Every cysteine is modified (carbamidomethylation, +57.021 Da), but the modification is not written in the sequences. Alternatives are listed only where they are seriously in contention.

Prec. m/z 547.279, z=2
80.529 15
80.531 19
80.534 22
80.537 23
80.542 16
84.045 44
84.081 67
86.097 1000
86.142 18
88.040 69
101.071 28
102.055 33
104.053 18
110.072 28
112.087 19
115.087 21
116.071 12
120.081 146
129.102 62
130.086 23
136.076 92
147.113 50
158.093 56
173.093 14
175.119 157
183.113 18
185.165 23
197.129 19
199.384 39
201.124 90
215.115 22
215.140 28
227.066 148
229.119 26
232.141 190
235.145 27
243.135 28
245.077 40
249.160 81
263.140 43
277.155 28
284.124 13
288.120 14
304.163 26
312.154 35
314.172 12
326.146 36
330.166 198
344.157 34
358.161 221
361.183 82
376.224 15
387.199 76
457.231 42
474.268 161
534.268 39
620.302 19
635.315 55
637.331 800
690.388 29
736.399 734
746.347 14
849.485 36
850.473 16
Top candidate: (ac)-SDIVYIEGR (0.99)
Modified residues: acetylation on the N-terminus | Elemental formula: C48H76N12O17 | Theoretical neutral mass: 1092.5451 Da | Intensity explained: 81% | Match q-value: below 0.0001 | Measured neutral mass: 1092.543 Da | Order not fixed by the main ion series: S1-D2
Labelled peaks: 84.045: Imm-E-H2O; 86.097: Imm-L/I; 88.040: Imm-D; 102.055: a1; 112.087: Imm-R-NH3; 136.076: Imm-Y; 158.093: y1-NH3; 175.119: y1; 201.124: DI-CO internal; 215.115: y2-NH3; 215.140: IE-CO internal; 227.066: b2-H2O; 229.119: DI internal; 232.141: y2; 235.145: VY-CO internal; 243.135: IE internal; 245.077: b2; 249.160: YI-CO internal; 263.140: VY internal; 277.155: YI internal; 330.166: a3; 344.157: y3-NH3; 358.161: b3; 361.183: y3; 376.224: IVY internal; 457.231: b4; 474.268: y4; 637.331: y5; 736.399: y6; 849.485: y7

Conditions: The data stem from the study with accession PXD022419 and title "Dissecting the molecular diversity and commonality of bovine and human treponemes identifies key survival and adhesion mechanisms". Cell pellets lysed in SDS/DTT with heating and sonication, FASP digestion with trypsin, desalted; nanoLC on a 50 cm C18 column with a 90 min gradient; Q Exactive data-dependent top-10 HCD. Sample details: organism: Treponema phagedenis; material: cell pellet. Digestion was done with trypsin. Spectrometer: Q Exactive.